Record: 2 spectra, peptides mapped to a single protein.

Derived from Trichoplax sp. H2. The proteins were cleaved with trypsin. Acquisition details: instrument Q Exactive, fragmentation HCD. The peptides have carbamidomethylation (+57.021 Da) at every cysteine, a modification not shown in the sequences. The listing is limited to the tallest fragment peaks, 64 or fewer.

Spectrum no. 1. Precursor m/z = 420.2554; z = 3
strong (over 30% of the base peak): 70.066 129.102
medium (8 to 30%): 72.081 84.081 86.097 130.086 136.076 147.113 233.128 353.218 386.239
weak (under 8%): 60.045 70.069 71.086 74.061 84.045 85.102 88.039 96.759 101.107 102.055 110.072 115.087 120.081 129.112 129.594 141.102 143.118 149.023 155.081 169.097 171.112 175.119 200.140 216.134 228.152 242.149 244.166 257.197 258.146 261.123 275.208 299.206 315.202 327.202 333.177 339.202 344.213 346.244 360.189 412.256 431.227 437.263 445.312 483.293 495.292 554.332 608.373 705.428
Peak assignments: a1+ 60.045, imm P 70.066, imm V 72.081, y1++ 74.061, imm K-NH3 84.081, imm K 101.107, y1-H2O+ 129.102, y2-NH3++ 129.594, y1-NH3+ 130.086, imm Y 136.076, int(AP-CO) 141.102, int(VA-CO) 143.118, y1+ 147.113, int(AP) 169.097, int(VA) 171.112, int(AK) 200.140, b2+ 216.134, int(PY-CO) 233.128, b5++ 242.149, y2-H2O+ 257.197, int(PY) 261.123, y2+ 275.208, int(KVA) 299.206, b3+ 315.202, int(VAPA) 339.202, y3+ 346.244, y6++ 353.218, int(PYV) 360.189, b4+ 386.239, int(APYV) 431.227, y8++ 437.263, y4+ 445.312, b5+ 483.293, b6+ 554.332, y5+ 608.373, y6+ 705.428
Plausible peptides:
* SKVAPAPYVAKK	99%

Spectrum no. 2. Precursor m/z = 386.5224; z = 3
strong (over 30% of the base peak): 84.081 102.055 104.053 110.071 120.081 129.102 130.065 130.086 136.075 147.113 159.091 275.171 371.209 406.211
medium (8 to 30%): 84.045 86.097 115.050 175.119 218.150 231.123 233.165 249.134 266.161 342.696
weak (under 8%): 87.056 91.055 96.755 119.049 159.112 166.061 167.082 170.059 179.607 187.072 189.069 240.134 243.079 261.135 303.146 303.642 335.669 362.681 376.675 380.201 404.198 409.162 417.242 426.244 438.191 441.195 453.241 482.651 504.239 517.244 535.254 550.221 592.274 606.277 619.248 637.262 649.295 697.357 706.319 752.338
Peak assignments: imm E-H2O 84.045, imm K-NH3 84.081, imm E 102.055, imm M 104.053, imm H 110.071, y1-H2O+ 129.102, y1-NH3+ 130.086, y1+ 147.113, imm W 159.091, y2+ 218.150, b2-NH3+ 249.134, b2+ 266.161, y3+ 275.171, b6-NH3++ 303.642, b7++ 376.675, y4+ 406.211, y9-NH3++ 438.191, y5-H2O+ 517.244, y5+ 535.254, y6+ 592.274, b6-NH3+ 606.277, y7+ 649.295, y8+ 706.319
Plausible peptides:
* KHWGGGEMGAK	99%

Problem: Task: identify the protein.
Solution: 60S ribosomal protein L7a (TRIADDRAFT_37190, B3RP05, Trichoplax adhaerens).

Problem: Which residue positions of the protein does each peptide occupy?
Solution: SKVAPAPYVAKK (9-20), KHWGGGEMGAK (234-244).

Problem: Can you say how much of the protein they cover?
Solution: That is 23 of 265 residues, so 9%.